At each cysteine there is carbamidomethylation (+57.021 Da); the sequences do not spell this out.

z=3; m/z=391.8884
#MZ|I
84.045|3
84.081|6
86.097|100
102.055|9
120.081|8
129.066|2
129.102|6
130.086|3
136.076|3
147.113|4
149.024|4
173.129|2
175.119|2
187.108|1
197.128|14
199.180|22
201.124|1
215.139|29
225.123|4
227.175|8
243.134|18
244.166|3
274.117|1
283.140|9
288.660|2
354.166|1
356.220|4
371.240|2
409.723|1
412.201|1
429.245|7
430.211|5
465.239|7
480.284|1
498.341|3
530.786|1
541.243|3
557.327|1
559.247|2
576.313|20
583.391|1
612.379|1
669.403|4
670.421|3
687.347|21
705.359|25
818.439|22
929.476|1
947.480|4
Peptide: ILEIEFD[Dehydrated]GKK
Posterior probability: 0.90
Mods: dehydration on D7
Chemical formula: C55H88N12O16
Calculated mass: 1172.6441 Da
Matched intensity: 86%
Protein match: V-type proton ATPase catalytic subunit A (SMACR_07533, A0A8S8ZUJ3)
Taxon: Sordaria macrospora
Order not fixed by the main ion series: D7-K9
Labelled peaks: imm(E-H2O) at 84.045, imm(K-NH3) at 84.081, imm(L/I) at 86.097, imm(E) at 102.055, imm(F) at 120.081, y(1)-H2O at 129.102, y(1)-NH3 at 130.086, y(1) at 147.113, a(2) at 199.180, internal-LE-CO at 215.139, internal-LE-H2O at 225.123, b(2) at 227.175, internal-LE at 243.134, internal-D[Dehydrated]GK at 283.140, y(5)++ at 288.660, b(3) at 356.220, y(7)++ at 409.723, y(4) at 429.245, internal-FD[Dehydrated]GK at 430.211, y(8)-H2O++ at 465.239, y(9)++ at 530.786, y(5) at 576.313, y(6)-H2O at 687.347, y(6) at 705.359, y(7) at 818.439, y(8)-H2O at 929.476, y(8) at 947.480

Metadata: The biological material was derived from Sordaria macrospora. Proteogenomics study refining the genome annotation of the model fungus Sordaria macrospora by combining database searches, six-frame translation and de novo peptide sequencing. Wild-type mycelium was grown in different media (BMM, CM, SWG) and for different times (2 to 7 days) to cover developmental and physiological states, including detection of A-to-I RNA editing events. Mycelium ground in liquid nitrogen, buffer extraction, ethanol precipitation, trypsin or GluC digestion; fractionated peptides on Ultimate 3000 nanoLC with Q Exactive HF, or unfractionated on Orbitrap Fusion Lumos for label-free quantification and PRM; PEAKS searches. Experimental condition: strain: R19027 (wild type); genotype: wild type; genome: PRJNA391581; material: mycelium; time: 7 days; medium: BMM liquid medium; method: trypsin digestion, pH 8. For digestion, trypsin was used.